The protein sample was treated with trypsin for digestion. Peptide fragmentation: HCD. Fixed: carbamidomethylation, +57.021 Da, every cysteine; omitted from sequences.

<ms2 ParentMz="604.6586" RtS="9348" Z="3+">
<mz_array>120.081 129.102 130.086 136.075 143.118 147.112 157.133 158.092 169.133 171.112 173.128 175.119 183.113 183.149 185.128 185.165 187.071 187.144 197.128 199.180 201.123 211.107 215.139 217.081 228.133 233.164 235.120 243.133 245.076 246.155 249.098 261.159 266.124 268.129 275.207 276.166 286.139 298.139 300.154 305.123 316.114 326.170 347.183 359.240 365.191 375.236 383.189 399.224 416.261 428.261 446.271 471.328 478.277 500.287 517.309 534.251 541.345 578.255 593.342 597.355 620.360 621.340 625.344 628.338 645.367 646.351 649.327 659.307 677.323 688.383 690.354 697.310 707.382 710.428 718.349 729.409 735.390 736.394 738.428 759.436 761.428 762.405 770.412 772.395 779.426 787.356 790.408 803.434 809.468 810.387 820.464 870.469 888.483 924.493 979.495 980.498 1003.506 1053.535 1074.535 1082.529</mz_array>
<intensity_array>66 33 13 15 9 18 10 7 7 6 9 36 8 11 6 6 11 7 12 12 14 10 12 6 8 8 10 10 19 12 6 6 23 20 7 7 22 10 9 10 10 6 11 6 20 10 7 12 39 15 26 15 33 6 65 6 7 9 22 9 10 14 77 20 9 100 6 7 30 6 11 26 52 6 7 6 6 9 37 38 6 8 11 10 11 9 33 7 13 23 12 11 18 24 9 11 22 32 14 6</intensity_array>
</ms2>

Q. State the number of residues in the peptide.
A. Its length is 16 residues.

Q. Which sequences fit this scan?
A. HQVLFIADEIQ[Deamidated]TGLAR - confident, 99%

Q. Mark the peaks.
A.
y6: 646.351
b5: 625.344
imm F: 120.081
y5: 517.309
y4: 416.261
y7: 759.436
b6: 738.428
y1: 175.119
b4: 478.277
b9: 1053.535
b8: 924.493
b2: 266.124
y9: 1003.506
b3: 365.191
y6-H2O: 628.338
int. DE: 245.076
y8: 888.483
y10: 1074.535
b7: 809.468
y2: 246.155
int. EI-CO: 215.139
y8-H2O: 870.469
int. AD: 187.071
b3-H2O: 347.183
int. EI: 243.133
int. IA-CO: 157.133
int. ADE: 316.114
int. IAD: 300.154
int. GL-CO: 143.118
int. LF-CO: 233.164
int. QV: 228.133
y1-NH3: 158.092
y5-NH3: 500.287
y3: 359.240
int. GL: 171.112
b2-NH3: 249.098
int. IA: 185.128
int. DE-CO: 217.081
int. LF: 261.159